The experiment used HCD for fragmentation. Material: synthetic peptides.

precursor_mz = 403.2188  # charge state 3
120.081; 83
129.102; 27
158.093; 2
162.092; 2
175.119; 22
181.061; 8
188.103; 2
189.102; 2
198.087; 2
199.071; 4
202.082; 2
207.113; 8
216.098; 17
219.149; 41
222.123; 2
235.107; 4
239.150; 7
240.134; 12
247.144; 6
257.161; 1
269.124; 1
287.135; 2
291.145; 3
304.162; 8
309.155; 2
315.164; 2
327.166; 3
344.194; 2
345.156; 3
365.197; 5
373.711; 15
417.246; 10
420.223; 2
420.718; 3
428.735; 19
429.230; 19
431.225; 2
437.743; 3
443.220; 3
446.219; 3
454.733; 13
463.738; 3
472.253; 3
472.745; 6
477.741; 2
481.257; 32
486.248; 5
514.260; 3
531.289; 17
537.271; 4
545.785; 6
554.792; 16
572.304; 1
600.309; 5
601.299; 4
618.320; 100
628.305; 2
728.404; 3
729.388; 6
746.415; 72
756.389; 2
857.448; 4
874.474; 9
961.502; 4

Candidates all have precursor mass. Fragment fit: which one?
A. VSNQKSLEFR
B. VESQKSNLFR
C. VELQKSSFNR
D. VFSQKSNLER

Answer: D

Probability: 0.99
Labelled peaks: 120.081 [imm F]; 158.093 [y1-NH3]; 175.119 [y1]; 188.103 [int SQ-CO]; 198.087 [int SQ-H2O]; 202.082 [int SN]; 207.113 [int FS-CO]; 216.098 [int SQ]; 219.149 [a2]; 235.107 [int FS]; 247.144 [b2]; 257.161 [int QK]; 287.135 [y2-NH3]; 304.162 [y2]; 315.164 [int SNL]; 344.194 [int SQK]; 365.197 [y6-NH3^2]; 373.711 [y6^2]; 417.246 [y3]; 428.735 [y7-H2O^2]; 429.230 [y7-NH3^2]; 431.225 [int SQKS]; 437.743 [y7^2]; 472.253 [y8-H2O^2]; 472.745 [y8-NH3^2]; 481.257 [y8^2]; 514.260 [y4-NH3]; 531.289 [y4]; 545.785 [y9-H2O^2]; 554.792 [y9^2]; 600.309 [y5-H2O]; 601.299 [y5-NH3]; 618.320 [y5]; 728.404 [y6-H2O]; 729.388 [y6-NH3]; 746.415 [y6]; 857.448 [y7-NH3]; 874.474 [y7]; 961.502 [y8]